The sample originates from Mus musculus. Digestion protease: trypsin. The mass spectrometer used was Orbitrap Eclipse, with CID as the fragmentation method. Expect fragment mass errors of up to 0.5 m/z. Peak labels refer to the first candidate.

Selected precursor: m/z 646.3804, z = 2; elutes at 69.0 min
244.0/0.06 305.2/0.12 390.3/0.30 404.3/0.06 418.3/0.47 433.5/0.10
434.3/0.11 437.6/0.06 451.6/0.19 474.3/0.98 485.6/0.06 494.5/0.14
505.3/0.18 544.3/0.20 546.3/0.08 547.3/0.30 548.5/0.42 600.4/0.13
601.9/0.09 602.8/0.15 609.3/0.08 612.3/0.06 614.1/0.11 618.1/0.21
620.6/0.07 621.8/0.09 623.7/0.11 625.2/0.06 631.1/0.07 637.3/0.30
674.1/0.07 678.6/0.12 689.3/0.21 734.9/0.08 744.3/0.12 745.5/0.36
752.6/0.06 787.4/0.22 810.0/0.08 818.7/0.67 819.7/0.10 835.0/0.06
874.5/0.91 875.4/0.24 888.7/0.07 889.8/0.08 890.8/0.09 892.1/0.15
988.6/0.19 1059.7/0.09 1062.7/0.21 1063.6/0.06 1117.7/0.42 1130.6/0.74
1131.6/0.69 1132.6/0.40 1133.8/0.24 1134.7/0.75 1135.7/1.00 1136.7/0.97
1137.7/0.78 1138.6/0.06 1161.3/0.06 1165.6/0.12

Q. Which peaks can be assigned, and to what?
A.
474.3: y_4
787.4: y_7
874.5: y_8
437.6: y_8^2+
418.3: b_1
505.3: b_2
689.3: b_4
818.7: b_5
988.6: b_7
1117.7: b_8
600.4: b_3-18
390.3: a_1
637.3: precursor-18^2+
819.7: b_5 isotope

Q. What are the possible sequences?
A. [TMTpro]-ISIAEGIER - near certain, 99%